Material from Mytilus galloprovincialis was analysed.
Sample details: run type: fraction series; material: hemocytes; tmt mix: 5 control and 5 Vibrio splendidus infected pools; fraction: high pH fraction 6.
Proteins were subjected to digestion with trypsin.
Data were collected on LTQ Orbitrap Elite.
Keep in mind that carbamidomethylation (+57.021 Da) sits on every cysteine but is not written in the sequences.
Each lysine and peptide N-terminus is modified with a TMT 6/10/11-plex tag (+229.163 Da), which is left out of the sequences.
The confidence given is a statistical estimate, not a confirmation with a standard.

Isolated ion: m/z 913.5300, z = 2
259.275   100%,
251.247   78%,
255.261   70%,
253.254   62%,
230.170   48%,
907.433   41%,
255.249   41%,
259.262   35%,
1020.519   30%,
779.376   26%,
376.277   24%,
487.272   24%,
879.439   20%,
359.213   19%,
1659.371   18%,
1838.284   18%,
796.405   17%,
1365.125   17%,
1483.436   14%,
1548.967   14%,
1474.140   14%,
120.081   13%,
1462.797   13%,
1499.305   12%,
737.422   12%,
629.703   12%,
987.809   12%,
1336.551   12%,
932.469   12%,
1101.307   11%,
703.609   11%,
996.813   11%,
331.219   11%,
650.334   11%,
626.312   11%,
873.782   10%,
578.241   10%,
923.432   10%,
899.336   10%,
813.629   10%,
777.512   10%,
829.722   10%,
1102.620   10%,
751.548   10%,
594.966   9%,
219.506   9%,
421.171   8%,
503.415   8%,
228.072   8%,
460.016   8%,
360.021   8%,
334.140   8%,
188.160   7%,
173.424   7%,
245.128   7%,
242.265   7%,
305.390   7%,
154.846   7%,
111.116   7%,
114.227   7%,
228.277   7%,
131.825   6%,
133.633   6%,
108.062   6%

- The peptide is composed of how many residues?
  Length: 11 residues.

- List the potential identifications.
  - EQYEQILAFVK (secure)

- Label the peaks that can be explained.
  immonium F (120.081) | cleaved tag (230.170) | a1 (331.219) | b1 (359.213) | y1 (376.277) | b2 (487.272) | b3 (650.334) | b4 (779.376) | a5 (879.439) | b5 (907.433) | b6 (1020.519)

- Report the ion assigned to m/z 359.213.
  The peak at m/z 359.213 is assigned to b1, which represents the first residue (E), charge 1+.

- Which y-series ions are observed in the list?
  y1.

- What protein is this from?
  protein-synthesizing GTPase (MGAL_10B062823, A0A8B6F9L7), residues 216 to 226.